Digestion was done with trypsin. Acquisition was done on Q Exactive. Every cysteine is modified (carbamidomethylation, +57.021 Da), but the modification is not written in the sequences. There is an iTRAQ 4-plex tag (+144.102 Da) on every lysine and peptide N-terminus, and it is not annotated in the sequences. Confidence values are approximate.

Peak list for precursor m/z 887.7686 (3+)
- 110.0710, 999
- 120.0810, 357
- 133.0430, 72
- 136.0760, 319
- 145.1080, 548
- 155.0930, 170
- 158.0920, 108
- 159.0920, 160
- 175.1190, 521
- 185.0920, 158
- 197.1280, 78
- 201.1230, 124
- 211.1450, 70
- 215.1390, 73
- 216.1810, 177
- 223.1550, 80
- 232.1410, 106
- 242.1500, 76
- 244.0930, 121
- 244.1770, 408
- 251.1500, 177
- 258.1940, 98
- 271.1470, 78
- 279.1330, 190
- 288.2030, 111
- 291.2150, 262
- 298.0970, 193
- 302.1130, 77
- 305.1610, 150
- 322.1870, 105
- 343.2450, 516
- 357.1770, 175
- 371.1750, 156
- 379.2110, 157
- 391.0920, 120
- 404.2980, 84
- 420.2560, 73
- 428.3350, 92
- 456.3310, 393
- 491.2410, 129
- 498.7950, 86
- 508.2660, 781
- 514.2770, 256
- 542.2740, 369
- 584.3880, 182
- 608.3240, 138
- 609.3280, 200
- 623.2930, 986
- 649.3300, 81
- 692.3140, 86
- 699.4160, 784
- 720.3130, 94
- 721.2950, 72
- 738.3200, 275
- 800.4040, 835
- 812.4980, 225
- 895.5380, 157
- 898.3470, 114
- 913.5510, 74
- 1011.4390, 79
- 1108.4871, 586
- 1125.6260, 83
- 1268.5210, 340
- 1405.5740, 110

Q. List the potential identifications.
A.
1. VVIQDLTTELHCPLCN[Deamidated]DWFR: 0.99

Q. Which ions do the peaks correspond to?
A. {"110.0710": "imm. H", "120.0810": "imm. F", "133.0430": "imm. C(cam)", "145.1080": "cleaved tag", "158.0920": "y1-17", "159.0920": "imm. W", "175.1190": "y1", "197.1280": "internal LT-18", "211.1450": "internal PL", "215.1390": "internal LT", "216.1810": "a1", "223.1550": "internal LH-28", "242.1500": "internal IQ", "244.0930": "internal QD", "244.1770": "b1", "251.1500": "internal LH", "298.0970": "internal HC", "302.1130": "internal DW", "305.1610": "y2-17", "322.1870": "y2", "343.2450": "b2", "357.1770": "internal IQD", "371.1750": "internal CPL", "391.0920": "internal CN[Deamidated]D", "428.3350": "a3", "456.3310": "b3", "491.2410": "y3-17", "508.2660": "y3", "584.3880": "b4", "623.2930": "y4", "699.4160": "b5", "720.3130": "y5-18", "721.2950": "y5-17", "738.3200": "y5", "812.4980": "b6", "895.5380": "b7-18", "898.3470": "y6", "913.5510": "b7", "1011.4390": "y7", "1108.4871": "y8", "1125.6260": "b9-18", "1268.5210": "y9", "1405.5740": "y10"}

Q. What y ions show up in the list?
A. y1, y2, y3, y4, y5, y6, y7, y8, y9 and y10.

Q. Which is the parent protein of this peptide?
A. E3 ubiquitin-protein ligase TRIM69 (Trim69, Q80X56), residues 31 to 50.